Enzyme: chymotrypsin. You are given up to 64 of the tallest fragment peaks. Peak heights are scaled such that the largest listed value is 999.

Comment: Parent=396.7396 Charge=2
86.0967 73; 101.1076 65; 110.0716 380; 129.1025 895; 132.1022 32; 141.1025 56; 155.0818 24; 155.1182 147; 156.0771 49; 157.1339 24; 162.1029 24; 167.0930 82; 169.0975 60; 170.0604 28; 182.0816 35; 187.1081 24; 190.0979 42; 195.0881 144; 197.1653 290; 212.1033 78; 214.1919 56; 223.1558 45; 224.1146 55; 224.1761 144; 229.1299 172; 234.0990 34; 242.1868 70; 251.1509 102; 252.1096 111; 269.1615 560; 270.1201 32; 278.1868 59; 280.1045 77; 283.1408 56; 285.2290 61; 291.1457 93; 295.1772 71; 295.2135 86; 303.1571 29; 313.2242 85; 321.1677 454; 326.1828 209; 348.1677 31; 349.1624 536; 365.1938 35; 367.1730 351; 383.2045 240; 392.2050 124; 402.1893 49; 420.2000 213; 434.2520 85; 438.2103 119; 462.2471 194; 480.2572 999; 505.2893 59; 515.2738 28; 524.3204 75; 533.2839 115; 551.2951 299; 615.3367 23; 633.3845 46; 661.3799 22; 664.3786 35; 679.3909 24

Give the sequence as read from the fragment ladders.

The 2+ precursor at m/z 396.7396 corresponds to a neutral mass of 791.465 Da.

y series, read from the C-terminus, starting from water plus a proton (19.018):
y1 132.1022: +113.0844 = L/I
y2 269.1615: +137.0593 = H
y3 326.1828: +57.0213 = G
y4 383.2045: +57.0217 = G
y5 480.2572: +97.0527 = P
y6 551.2951: +71.0379 = A
y7 664.3786: +113.0835 = L/I
From the last y ion up to MH+: 128.09 = K

b series, reading in from the N-terminus, initial value a proton (1.007):
b2 242.1868: +241.1795 = a gap that fits K + L/I (order open)
b3 313.2242: +71.0374 = A
b? 524.3204: +211.0962 = a gap that fits N + P (order open)
b? 661.3799: +137.0595 = H
Spacing between the final b ion and MH+ minus water: 113.08 = L/I

KLAPGGHL matches; calculated mass 791.465 Da. These steps cannot tell L from I.

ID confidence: very strong
Identified fragments:
86.0967  L/I immonium
101.1076  a1
110.0716  H immonium
132.1022  y1
212.1033  int PGG
214.1919  a2
224.1761  b2-H2O
242.1868  b2
251.1509  y2-H2O
252.1096  int GGH
269.1615  y2
283.1408  int APGG
285.2290  a3
295.2135  b3-H2O
313.2242  b3
326.1828  y3
349.1624  int PGGH
365.1938  y4-H2O
383.2045  y4
480.2572  y5
524.3204  b6
551.2951  y6
633.3845  a7
661.3799  b7
664.3786  y7